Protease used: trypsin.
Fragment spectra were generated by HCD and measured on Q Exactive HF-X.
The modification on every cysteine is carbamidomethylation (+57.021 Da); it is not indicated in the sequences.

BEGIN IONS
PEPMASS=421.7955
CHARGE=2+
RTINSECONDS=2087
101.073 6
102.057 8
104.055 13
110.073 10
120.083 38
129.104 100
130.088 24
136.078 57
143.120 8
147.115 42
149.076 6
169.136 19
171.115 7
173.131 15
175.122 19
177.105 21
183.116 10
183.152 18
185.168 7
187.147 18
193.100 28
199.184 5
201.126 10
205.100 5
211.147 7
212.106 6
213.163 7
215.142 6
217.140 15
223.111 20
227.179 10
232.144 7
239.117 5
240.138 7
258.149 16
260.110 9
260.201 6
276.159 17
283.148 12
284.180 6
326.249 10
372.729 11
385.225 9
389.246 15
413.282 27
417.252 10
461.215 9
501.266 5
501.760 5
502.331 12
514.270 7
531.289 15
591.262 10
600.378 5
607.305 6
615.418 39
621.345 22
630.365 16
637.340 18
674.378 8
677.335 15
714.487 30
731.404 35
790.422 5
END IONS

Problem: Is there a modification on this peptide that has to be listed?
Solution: No.

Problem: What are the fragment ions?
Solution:
102.057	imm(E)
129.104	y1-H2O+
130.088	y1-NH3+
147.115	y1+
211.147	b2-NH3+
258.149	y2-H2O+
276.159	y2+
326.249	int VLL
389.246	y3+
413.282	precursor-NH3++
502.331	y4+
615.418	y5+
714.487	y6+

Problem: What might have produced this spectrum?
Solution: KVLLIEK
Conf.: 99%

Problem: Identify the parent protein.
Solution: Putative NAD(FAD) dehydrogenase (BTBSAS_230032, A0A2X0QJ05, Brochothrix thermosphacta), residues 28 to 34; it is shared, with other genes numbering 2.

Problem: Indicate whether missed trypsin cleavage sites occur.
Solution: 1, located after K1.

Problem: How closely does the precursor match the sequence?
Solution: The computed m/z is 421.7891; the error is therefore +15.1 ppm.

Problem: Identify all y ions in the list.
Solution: y1, y2, y3, y4, y5 and y6.